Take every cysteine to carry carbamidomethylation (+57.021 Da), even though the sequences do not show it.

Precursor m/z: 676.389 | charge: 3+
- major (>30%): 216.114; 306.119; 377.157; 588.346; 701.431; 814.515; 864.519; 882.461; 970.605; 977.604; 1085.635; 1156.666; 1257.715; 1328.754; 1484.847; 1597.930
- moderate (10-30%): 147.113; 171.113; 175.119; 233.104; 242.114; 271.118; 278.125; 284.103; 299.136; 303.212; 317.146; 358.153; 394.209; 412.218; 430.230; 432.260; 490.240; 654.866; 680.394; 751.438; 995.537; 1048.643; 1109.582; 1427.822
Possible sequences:
* LGSTAIGVATADGVILGVEKR (confidence 99%)
Explained intensity: 57%
Backbone bonds with an ion: 15 of 20
From protein: Proteasome subunit alpha type (BJF96_g149, A0A444S5Q9)
Residues: 33-53
Species: Verticillium dahliae
Residues the ladder does not order: L1-G2, S3-A5, G13-V14, G17-V18
Peak assignments: [(171.113, "b2"), (175.119, "y1"), (303.212, "y2"), (317.146, "int(GSTA)"), (412.218, "b5-H2O"), (430.230, "b5"), (432.260, "y3"), (588.346, "y5"), (701.431, "y6"), (814.515, "y7"), (970.605, "y9"), (1085.635, "y10"), (1156.666, "y11"), (1257.715, "y12"), (1328.754, "y13"), (1427.822, "y14"), (1484.847, "y15"), (1597.930, "y16")]

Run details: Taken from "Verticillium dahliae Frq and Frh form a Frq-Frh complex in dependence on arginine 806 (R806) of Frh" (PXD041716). The biological material was derived from Verticillium dahliae JR2. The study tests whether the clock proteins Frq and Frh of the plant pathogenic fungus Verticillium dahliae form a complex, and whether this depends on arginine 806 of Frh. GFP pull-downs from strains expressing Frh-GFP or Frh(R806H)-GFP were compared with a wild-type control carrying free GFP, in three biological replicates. Recorded for this sample: strain: JR2; material: mycelium; medium: simulated xylem medium; time: 2 days; extract: GFP pull-down eluate. enzyme=trypsin. The spectra were recorded on Q Exactive HF. Processing: isotope clusters collapsed and converted to charge 1; other peaks left as measured.